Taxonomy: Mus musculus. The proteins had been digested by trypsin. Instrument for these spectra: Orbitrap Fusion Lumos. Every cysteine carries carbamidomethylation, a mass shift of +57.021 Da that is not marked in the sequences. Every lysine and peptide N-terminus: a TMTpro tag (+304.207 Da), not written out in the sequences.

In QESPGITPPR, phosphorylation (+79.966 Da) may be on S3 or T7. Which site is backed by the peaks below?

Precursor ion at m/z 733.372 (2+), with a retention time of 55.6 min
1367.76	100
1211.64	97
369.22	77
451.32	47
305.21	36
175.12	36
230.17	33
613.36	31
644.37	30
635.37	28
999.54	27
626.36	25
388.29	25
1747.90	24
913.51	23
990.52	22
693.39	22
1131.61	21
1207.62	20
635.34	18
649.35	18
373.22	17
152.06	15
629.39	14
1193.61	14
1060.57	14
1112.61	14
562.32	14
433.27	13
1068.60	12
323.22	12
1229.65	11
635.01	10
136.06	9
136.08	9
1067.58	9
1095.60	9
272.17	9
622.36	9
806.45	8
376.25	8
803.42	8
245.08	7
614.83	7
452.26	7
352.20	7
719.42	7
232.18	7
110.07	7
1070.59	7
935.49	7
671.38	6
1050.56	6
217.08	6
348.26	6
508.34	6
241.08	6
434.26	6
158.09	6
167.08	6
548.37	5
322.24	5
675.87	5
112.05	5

With the modification on T7 there is a fit to b3 at 649.35 and b5 at 803.42; with it on S3 there is not. Modified at T7: QESPGIT(+79.97)PPR.

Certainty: 0.99
Interpreted peaks: 369.22 = y3, 305.21 = whole tag, 175.12 = y1, 999.54 = b7-H3PO4, 649.35 = b3, 562.32 = b2, 433.27 = b1, 272.17 = y2, 622.36 = y6-H3PO4, 806.45 = y8-H3PO4, 803.42 = b5, 452.26 = y4-H3PO4, 352.20 = y3-NH3, 719.42 = y7-H3PO4, 935.49 = y9-H3PO4, 158.09 = y1-NH3